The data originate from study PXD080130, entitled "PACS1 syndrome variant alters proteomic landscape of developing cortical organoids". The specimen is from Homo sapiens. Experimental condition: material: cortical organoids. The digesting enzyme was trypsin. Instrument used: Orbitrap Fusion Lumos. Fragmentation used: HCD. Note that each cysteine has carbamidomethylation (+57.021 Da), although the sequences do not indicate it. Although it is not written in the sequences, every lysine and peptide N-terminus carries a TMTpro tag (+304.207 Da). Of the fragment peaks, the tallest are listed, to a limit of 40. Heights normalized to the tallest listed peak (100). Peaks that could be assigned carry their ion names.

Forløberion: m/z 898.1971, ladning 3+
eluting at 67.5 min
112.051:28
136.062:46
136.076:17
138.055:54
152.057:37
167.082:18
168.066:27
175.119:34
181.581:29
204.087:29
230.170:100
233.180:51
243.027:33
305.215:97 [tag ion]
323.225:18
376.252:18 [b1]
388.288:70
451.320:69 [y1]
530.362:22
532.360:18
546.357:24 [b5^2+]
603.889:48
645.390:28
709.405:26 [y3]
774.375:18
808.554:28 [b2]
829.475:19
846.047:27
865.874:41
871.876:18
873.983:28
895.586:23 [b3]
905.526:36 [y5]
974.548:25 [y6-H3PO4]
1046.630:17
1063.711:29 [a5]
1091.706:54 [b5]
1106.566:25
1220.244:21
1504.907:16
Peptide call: AKSPVPKS[+79.9663]PVEEK
Posterior probability: 0.99
Next best: none
Mods: phosphorylation on S8; Share of listed intensity explained: 31%; Bond coverage: 7 of 12; Observed mass: 2691.569 Da; Stretches of unproven order: P4-V5, P6-S8, P9-V10